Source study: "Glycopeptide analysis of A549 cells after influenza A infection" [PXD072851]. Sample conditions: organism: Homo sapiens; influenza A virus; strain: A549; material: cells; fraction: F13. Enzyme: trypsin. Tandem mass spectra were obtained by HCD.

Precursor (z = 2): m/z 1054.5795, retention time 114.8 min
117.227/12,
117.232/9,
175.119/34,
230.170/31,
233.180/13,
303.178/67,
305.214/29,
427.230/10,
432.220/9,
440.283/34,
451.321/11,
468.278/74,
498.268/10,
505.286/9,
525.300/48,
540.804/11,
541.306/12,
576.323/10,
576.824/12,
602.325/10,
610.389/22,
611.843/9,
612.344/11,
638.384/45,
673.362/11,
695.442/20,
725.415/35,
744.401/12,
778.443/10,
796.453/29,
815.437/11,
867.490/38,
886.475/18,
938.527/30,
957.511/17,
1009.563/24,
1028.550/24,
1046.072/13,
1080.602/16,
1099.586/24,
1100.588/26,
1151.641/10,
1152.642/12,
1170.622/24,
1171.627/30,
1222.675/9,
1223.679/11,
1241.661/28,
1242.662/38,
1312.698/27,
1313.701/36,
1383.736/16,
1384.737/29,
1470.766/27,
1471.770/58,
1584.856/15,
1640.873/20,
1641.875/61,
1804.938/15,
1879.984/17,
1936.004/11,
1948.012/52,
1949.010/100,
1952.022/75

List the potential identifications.
- [+304.2071]-YGLSAAAAAAAAAAAAVEQR, probability 99%

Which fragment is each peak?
{"175.119": "y1", "303.178": "y2", "305.214": "intact tag", "432.220": "y3", "440.283": "a1", "468.278": "b1", "525.300": "b2", "602.325": "y5", "610.389": "a3", "638.384": "b3", "673.362": "y6", "725.415": "b4", "744.401": "y7", "778.443": "b5-H2O", "796.453": "b5", "815.437": "y8", "867.490": "b6", "886.475": "y9", "938.527": "b7", "957.511": "y10", "1009.563": "b8", "1028.550": "y11", "1046.072": "precursor-NH3^2+", "1080.602": "b9", "1099.586": "y12", "1100.588": "y12 M+1", "1151.641": "b10", "1152.642": "b10 M+1", "1170.622": "y13", "1171.627": "y13 M+1", "1222.675": "b11", "1223.679": "b11 M+1", "1241.661": "y14", "1242.662": "y14 M+1", "1312.698": "y15", "1313.701": "y15 M+1", "1383.736": "y16", "1470.766": "y17", "1640.873": "y19"}

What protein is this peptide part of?
Probable E3 ubiquitin-protein ligase IRF2BPL (IRF2BPL, Q9H1B7, Homo sapiens), residues 149 to 168.